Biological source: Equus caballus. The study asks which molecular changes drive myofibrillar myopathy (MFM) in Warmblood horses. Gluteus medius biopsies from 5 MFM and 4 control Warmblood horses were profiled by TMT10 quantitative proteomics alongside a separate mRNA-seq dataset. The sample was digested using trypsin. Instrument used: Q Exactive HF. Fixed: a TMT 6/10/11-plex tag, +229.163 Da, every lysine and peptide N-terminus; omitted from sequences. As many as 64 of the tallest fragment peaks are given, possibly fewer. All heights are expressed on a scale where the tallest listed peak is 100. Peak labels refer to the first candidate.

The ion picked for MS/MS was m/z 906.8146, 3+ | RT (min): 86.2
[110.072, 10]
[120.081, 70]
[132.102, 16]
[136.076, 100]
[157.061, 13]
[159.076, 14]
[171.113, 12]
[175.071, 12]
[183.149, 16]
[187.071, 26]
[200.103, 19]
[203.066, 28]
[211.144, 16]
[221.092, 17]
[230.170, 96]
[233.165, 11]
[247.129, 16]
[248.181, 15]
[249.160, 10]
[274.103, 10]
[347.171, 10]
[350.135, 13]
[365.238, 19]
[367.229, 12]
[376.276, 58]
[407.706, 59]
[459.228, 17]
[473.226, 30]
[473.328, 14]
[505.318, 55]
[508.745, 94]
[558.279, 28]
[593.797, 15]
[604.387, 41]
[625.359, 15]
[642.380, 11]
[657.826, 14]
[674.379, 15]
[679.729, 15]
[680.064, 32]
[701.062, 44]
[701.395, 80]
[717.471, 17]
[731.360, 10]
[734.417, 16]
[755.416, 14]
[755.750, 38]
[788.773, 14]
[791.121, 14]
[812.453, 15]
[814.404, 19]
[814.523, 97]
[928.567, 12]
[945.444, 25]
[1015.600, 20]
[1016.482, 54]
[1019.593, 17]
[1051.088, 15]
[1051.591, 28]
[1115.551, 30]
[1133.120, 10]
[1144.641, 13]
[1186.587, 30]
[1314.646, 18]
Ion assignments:
immonium H	110.072
immonium F	120.081
AV internal	171.113
PL-CO internal	183.149
AQ internal	200.103
PL internal	211.144
intact tag	230.170
AQF internal	347.171
b1	367.229
y1	376.276
b5 2+	407.706
b6 2+	473.226
y2	505.318
b7 2+	508.745
b8 2+	558.279
b9 2+	593.797
y3	604.387
b10 2+	657.826
y4	717.471
b11 2+	731.360
b5	814.404
y5	814.523
y6	928.567
b6	945.444
y7	1015.600
b7	1016.482
b8	1115.551
y8	1144.641
b9	1186.587
b10	1314.646
Rank 1: HFENGMAVAQFLESNPLVEK, 0.99
Error: -1.2 ppm
Share of listed intensity explained: 57%
Backbone bonds with an ion: 16 of 19
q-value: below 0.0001
Precursor neutral mass: 2717.422 Da
Stretches of unproven order: F2-G5